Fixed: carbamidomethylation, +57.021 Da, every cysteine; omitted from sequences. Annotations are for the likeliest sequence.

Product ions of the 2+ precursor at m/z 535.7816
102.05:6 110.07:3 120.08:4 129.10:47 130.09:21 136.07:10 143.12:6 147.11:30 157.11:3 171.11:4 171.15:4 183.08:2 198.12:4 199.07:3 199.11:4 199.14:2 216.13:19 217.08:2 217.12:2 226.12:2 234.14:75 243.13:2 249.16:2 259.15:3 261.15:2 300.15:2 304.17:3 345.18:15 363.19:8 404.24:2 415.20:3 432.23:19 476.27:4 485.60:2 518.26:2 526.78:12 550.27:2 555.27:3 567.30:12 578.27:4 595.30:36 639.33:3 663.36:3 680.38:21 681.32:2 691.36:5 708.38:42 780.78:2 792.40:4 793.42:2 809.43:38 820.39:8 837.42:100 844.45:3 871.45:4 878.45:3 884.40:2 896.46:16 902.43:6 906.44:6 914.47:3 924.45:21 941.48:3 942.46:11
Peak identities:
immonium E: 102.05
immonium F: 120.08
y1-H2O: 129.10
y1-NH3: 130.09
immonium Y: 136.07
y1: 147.11
int ES-H2O: 199.07
y2-H2O: 216.13
int ES: 217.08
y2-NH3: 217.12
y2: 234.14
int LE: 243.13
b2: 304.17
y3-H2O: 345.18
y3: 363.19
a3: 404.24
b3-NH3: 415.20
b3: 432.23
y4: 476.27
p-H2O^2+: 526.78
a4: 567.30
b4-NH3: 578.27
b4: 595.30
y5: 639.33
a5: 680.38
b5-NH3: 691.36
b5: 708.38
a6: 809.43
b6-NH3: 820.39
b6: 837.42
a7: 896.46
b7-H2O: 906.44
b7: 924.45
Candidate peptides:
1. RFQYLESK | very high
Modified residues: none
Calculated mass: 1069.5556 Da
Precursor error: -6.5 ppm
Explained intensity: 85%
Bond coverage: 6 of 7
Protein: Nucleoside triphosphate pyrophosphohydrolase (mazG, A5FGV7)
Stretches of unproven order: R1-F2

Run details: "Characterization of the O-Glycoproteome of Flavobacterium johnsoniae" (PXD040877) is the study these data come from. The sample under study is from Flavobacterium johnsoniae UW101. Sample details: strain: UW101; material: soluble fraction; extract: SDS-PAGE gel bands, trypsin digest. Digest: trypsin. The instrument in this experiment was Orbitrap Fusion Lumos.